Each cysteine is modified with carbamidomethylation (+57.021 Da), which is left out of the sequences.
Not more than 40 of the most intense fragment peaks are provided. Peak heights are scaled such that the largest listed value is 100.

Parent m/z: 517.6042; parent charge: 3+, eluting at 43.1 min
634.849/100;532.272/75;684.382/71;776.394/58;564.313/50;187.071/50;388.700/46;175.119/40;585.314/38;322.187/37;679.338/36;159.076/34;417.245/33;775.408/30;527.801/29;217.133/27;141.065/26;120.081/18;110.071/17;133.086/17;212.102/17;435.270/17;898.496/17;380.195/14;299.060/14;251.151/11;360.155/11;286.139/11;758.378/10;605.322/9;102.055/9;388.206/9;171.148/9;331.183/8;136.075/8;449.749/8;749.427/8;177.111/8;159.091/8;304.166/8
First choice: AIHLEPNPFDIER
Probability: 0.99
Runners-up: none
PTMs: none
Formula: C70H107N19O21
Calculated mass: 1549.7889 Da
Precursor error: +1.2 ppm
Share of listed intensity explained: 52%
Cleavages seen: 9 of 12
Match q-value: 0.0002
Observed mass: 1549.791 Da
Matched peaks:
102.055: imm. E
110.071: imm. H
120.081: imm. F
175.119: y1
212.102: int. PN
251.151: int. IH
322.187: b3
331.183: b6++
360.155: int. PFD
380.195: int. HLE
388.206: b7++
388.700: y6++
417.245: y3
435.270: b4
532.272: y4
564.313: b5
679.338: y5
758.378: b7-NH3
775.408: b7
776.394: y6

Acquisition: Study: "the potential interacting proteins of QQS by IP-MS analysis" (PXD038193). Sample organism: Arabidopsis thaliana. Sample conditions: material: anthers; time: flower stage 12-15; genotype: QQS overexpression (35S:QQS-Flag); extract: anti-FLAG immunoprecipitation. The digesting enzyme was trypsin. Instrument used: LTQ. Fragmentation used: HCD.